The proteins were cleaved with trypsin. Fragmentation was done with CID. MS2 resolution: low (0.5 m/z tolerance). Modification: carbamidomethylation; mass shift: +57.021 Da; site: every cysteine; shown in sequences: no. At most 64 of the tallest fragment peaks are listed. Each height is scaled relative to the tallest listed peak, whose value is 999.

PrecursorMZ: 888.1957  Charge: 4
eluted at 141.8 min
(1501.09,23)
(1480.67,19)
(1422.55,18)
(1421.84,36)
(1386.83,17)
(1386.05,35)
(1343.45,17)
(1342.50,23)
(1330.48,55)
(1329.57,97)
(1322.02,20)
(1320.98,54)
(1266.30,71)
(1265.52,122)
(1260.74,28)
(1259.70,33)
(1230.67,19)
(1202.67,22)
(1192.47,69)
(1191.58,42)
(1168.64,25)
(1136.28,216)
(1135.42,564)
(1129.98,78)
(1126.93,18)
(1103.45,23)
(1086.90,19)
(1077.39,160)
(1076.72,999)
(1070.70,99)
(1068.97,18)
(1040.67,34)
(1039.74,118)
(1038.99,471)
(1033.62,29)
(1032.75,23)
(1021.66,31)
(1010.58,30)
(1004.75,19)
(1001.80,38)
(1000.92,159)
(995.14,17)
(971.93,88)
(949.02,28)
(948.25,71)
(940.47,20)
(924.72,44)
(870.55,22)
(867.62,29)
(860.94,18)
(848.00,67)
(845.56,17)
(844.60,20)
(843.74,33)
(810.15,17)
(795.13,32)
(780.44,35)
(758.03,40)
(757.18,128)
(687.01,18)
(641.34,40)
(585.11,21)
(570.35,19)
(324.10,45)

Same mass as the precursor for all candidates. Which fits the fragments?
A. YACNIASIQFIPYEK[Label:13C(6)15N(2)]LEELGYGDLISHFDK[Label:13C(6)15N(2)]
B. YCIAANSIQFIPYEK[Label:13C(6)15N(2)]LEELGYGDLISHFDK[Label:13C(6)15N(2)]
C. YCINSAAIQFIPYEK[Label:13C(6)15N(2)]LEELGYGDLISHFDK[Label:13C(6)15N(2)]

Answer: C (YCINSAAIQFIPYEK[Label:13C(6)15N(2)]LEELGYGDLISHFDK[Label:13C(6)15N(2)]).

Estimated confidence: 99%
What each peak is: 1076.72 -> y28^3 | 1135.42 -> y19^2 | 1038.99 -> y27^3 | 1077.39 -> y18-H2O^2 | 1000.92 -> y26^3 | 757.18 -> y19^3 | 1265.52 -> y21^2 | 1039.74 -> y9 | 1070.70 -> y28-NH3^3 or y28-H2O^3 | 1329.57 -> y22^2 | 971.93 -> y25^3 | 324.10 -> b2 | 1191.58 -> y20^2 | 641.34 -> y5 | 780.44 -> b7 | 1386.05 -> y23^2 | 1040.67 -> y9+i | 1259.70 -> y11 | 867.62 -> y7 | 1260.74 -> y11+i | 1168.64 -> b10 | 1342.50 -> b23^2 | 1202.67 -> y10 | 940.47 -> y16^2